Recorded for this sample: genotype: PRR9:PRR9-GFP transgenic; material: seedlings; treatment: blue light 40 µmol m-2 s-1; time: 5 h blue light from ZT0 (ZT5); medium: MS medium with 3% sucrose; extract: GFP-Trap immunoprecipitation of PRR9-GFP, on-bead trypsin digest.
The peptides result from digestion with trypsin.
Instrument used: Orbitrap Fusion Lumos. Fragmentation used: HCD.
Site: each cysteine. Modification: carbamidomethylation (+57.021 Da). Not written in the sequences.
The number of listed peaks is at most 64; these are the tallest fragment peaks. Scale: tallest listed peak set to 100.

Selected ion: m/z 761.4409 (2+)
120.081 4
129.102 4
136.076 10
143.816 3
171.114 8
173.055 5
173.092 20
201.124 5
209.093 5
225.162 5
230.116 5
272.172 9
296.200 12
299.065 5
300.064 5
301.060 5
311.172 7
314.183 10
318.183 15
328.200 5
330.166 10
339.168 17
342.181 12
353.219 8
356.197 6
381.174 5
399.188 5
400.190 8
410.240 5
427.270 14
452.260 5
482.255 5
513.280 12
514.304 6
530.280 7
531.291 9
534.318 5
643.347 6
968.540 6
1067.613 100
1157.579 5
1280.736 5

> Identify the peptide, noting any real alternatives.
- LGAGGVPTILEELPR (probable)

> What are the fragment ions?
1067.613 y9+ | 272.172 y2+ | 171.114 b2+ | 311.172 internal GGVP | 356.197 b5+ | 514.304 y4+ | 643.347 y5+ | 1280.736 y12+ | 328.200 a5+ | 534.318 y9++

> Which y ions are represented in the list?
y2, y4, y5, y9 and y12.